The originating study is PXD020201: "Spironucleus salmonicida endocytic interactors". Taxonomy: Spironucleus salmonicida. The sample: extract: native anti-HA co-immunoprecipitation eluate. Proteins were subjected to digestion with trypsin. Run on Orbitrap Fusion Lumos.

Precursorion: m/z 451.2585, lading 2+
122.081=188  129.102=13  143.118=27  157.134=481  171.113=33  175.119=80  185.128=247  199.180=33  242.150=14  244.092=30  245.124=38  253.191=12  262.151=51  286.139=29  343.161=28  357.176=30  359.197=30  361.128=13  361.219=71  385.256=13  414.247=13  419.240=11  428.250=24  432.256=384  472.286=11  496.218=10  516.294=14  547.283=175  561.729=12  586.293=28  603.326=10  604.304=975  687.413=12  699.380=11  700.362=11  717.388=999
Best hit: ALLGDAVSR
ID confidence: 99%
PTMs: none | Mass error: -0.5 ppm | Backbone bonds with an ion: 7 of 8 | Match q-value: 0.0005
Annotated peaks: int. LG-CO at 143.118; a_2 at 157.134; int. LG at 171.113; y_1 at 175.119; b_2 at 185.128; int. GDA at 244.092; y_2-NH3 at 245.124; y_2 at 262.151; int. LGD at 286.139; int. GDAV at 343.161; int. LGDA at 357.176; y_7²⁺ at 359.197; y_3 at 361.219; y_4-H2O at 414.247; y_4 at 432.256; y_5 at 547.283; y_6-H2O at 586.293; y_6 at 604.304; y_7-H2O at 699.380; y_7-NH3 at 700.362; y_7 at 717.388